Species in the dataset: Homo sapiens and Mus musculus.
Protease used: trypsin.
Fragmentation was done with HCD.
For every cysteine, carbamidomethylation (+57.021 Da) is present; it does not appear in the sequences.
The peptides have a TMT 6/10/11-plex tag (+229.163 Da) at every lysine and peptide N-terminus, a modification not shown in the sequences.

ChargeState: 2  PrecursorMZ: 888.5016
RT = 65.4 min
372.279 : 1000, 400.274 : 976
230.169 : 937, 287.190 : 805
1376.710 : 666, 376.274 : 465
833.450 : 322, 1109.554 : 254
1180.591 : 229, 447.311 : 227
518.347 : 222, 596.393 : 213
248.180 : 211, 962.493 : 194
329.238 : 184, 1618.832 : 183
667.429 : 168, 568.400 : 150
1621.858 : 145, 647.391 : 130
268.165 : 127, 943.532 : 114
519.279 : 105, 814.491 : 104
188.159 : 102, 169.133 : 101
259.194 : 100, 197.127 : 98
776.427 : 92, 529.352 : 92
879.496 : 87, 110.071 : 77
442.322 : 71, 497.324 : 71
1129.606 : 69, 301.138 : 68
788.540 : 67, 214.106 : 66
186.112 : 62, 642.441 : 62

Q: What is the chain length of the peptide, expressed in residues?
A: 13 amino acid residues.

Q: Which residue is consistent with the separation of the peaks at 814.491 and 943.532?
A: The spacing of 129.041 matches glutamate (E), whose residue mass is 129.043.

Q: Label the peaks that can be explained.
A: a_2 = 372.279; b_2 = 400.274; whole tag = 230.169; b_1 = 287.190; y_11 = 1376.710; y_1 = 376.274; y_6 = 833.450; y_8 = 1109.554; y_9 = 1180.591; y_2 = 447.311; y_3 = 518.347; b_4 = 596.393; y_7 = 962.493; b_5 = 667.429; a_4 = 568.400; y_4 = 647.391; internal PVA = 268.165; b_7 = 943.532; b_6 = 814.491; internal PV-CO = 169.133; a_1 = 259.194; internal PV = 197.127; y_5 = 776.427; precursor-H2O(2+) = 879.496; b_3 = 497.324; b_9 = 1129.606

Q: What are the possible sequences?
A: GIPVAFEGEEAAK (0.99)

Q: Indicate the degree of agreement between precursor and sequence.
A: The theoretical m/z is 888.5008, which gives an error of +0.9 ppm.